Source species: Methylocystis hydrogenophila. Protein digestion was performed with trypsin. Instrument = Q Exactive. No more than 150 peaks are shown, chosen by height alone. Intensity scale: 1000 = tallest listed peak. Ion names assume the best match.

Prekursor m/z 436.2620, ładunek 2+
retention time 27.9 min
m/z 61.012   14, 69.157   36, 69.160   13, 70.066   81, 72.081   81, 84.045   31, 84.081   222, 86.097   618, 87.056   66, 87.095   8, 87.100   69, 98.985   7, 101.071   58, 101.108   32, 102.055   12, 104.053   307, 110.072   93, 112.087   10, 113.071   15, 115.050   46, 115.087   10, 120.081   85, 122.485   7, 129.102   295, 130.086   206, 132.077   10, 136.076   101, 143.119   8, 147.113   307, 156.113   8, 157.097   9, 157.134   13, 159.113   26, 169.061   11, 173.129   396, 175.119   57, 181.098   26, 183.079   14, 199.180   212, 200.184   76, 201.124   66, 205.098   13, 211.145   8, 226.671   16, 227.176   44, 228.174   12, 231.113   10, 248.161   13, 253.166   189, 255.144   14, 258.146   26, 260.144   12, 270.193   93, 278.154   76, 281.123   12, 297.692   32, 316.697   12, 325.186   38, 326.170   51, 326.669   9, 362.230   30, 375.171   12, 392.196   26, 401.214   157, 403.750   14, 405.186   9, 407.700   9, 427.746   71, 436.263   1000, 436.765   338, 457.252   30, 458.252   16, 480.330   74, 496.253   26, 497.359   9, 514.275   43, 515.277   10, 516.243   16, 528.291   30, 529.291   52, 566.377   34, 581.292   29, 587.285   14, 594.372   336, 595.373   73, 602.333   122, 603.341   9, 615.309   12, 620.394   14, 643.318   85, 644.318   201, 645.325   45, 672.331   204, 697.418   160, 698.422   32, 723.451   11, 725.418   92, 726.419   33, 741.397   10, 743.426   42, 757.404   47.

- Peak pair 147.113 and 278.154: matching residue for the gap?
  The match is methionine (M): gap 131.041, residue mass 131.040.

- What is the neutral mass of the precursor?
  The calculation (m/z − 1.00728) × 2 returns 870.509 Da.

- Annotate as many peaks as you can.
  147.113 (y1), 278.154 (y2), 392.196 (y3), 602.333 (y5), 270.193 (b2), 480.330 (b4), 594.372 (b5), 297.692 (b5(2+)), 725.418 (b6), 129.102 (y1-H2O), 130.086 (y1-NH3), 260.144 (y2-H2O), 375.171 (y3-NH3), 741.397 (y6-NH3), 253.166 (b2-NH3), 566.377 (a5), 697.418 (a6), 427.746 (prec-NH3(2+)), 436.263 (prec(2+)), 211.145 (int(PL)), 325.186 (int(PLN)), 70.066 (immonium P), 84.081 (immonium K-NH3), 86.097 (immonium L/I), 87.056 (immonium N), 101.108 (immonium K), 104.053 (immonium M), 112.087 (immonium R-NH3), 87.100 (immonium L/I+i), 436.765 (prec(2+)+i), 595.373 (b5+i), 603.341 (y5+i), 698.422 (a6+i), 726.419 (b6+i)

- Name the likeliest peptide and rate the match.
  LRPLNMK (prob. 85%)

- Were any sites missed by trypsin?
  There are none.

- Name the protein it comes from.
  N-acetyltransferase (F7D13_13945, A0ABX6EM71, Methylocystis rosea), residues 201 to 207; number of other genes with the same peptide: 1.

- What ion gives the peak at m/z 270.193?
  The signal at m/z 270.193 corresponds to b2, namely the first 2 residues (LR), charge 1+.